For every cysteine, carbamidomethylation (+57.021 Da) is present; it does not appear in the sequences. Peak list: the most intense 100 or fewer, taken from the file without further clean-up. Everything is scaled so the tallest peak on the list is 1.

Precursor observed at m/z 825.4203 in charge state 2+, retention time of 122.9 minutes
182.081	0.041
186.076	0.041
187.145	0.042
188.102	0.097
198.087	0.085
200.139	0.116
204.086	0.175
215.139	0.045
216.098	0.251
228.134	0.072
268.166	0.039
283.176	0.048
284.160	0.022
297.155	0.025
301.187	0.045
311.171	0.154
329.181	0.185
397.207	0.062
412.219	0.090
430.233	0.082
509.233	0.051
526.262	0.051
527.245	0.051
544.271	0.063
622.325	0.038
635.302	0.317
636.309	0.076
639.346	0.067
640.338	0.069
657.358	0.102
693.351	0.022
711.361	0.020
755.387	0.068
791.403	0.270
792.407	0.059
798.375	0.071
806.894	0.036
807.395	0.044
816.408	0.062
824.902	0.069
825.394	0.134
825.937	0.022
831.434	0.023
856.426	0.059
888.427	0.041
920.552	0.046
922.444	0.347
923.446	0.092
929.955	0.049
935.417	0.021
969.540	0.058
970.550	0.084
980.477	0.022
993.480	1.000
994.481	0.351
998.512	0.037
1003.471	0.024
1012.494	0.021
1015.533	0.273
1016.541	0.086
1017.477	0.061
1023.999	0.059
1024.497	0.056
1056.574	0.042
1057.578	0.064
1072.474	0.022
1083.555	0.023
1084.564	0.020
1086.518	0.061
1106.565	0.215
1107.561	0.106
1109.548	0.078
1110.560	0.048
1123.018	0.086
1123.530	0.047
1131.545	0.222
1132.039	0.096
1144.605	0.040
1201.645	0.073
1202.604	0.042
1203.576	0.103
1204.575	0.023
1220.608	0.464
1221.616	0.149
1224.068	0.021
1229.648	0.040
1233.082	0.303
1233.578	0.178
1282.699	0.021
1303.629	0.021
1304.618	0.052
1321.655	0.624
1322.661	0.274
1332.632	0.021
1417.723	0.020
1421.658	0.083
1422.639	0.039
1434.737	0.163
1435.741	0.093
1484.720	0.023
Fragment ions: 182.081 = y1 | 187.145 = int TL-CO | 188.102 = a2 | 198.087 = b2-H2O | 200.139 = int NI-CO | 215.139 = int TL | 216.098 = b2 | 228.134 = int NI | 268.166 = int PGL | 301.187 = a3 | 311.171 = b3-H2O | 329.181 = b3 | 397.207 = int PGLE | 412.219 = b4-H2O | 430.233 = b4 | 526.262 = b5-H2O | 527.245 = b5-NH3 | 544.271 = b5 | 635.302 = y6 | 636.309 = y6 iso1 | 639.346 = b6-H2O | 657.358 = b6 | 711.361 = b7-NH3 | 791.403 = y7 | 792.407 = y7 iso1 | 816.408 = parent-H2O^2 | 922.444 = y8 | 923.446 = y8 iso1 | 993.480 = y9 | 994.481 = y9 iso1 | 998.512 = b9-NH3 | 1015.533 = b9 | 1016.541 = b9 iso1 | 1106.565 = y10 | 1107.561 = y10 iso1 | 1202.604 = y11-H2O | 1203.576 = y11-NH3 | 1204.575 = y11-NH3 iso1 | 1220.608 = y11 | 1221.616 = y11 iso1 | 1282.699 = b12 | 1304.618 = y12-NH3 | 1321.655 = y12 | 1322.661 = y12 iso1 | 1417.723 = y13-NH3 | 1434.737 = y13 | 1435.741 = y13 iso1
Peptide call: NTLTNIAMRPGLEGY - 0.99
Calculated mass: 1648.8243 Da
Bond coverage: 10 of 14
Taxon: Homo sapiens
Order not fixed by the main ion series: N1-T2, P10-L12, E13-G14

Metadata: The biological source of the sample is Homo sapiens. Conditions of this sample: material: cell lysate tryptic digest; method: 1D RP UHPLC-MS/MS, 240 min gradient. Fragmentation: HCD.